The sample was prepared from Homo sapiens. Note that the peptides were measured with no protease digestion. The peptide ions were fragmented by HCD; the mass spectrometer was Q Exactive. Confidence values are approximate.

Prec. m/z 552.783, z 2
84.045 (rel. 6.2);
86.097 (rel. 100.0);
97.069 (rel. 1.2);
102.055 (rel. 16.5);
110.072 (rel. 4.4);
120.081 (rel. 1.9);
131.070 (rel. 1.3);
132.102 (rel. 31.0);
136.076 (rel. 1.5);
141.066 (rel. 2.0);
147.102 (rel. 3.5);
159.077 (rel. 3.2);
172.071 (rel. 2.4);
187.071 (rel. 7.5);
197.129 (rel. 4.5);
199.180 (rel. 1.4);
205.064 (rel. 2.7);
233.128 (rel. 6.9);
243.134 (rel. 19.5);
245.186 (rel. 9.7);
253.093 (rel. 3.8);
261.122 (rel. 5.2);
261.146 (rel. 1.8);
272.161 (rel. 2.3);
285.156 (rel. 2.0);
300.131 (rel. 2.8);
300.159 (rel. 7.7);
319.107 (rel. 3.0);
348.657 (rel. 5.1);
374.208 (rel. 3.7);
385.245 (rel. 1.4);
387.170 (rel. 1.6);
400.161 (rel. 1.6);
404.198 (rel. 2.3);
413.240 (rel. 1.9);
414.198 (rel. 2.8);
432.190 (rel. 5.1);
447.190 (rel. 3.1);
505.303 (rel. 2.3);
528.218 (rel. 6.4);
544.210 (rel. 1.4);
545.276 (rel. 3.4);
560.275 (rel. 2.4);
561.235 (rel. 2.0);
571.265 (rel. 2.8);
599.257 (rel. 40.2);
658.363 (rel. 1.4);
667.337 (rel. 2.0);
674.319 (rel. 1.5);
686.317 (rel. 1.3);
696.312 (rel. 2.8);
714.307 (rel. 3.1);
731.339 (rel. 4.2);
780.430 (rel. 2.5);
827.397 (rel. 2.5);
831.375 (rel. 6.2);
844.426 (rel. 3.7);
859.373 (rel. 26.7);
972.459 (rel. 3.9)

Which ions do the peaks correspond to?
[(132.102, "y1"), (261.146, "y2"), (187.071, "b2"), (300.159, "b3"), (413.240, "b4"), (560.275, "b5"), (731.339, "b7"), (844.426, "b8"), (243.134, "y2-H2O"), (674.319, "y6-H2O"), (667.337, "b7-CH4SO"), (714.307, "b7-NH3"), (780.430, "b8-CH4SO"), (827.397, "b8-NH3"), (159.077, "a2"), (272.161, "a3"), (385.245, "a4"), (172.071, "int GN"), (205.064, "int M(+15.99)G"), (285.156, "int GNI"), (319.107, "int M(+15.99)GN"), (414.198, "int GNIE"), (432.190, "int IM(+15.99)GN"), (84.045, "immonium E-H2O"), (86.097, "immonium L/I"), (102.055, "immonium E")]

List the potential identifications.
1. GEIIM(+15.99)GNIEL, secure, 99%
Looks chimeric with: HDFQAPYLL, 2+, precursor 552.28. Ions: y2 245.186, b2 253.093, b3 400.161, y4 505.303, b4 528.218, b5 599.257, b6 696.312, b7 859.373, b8 972.459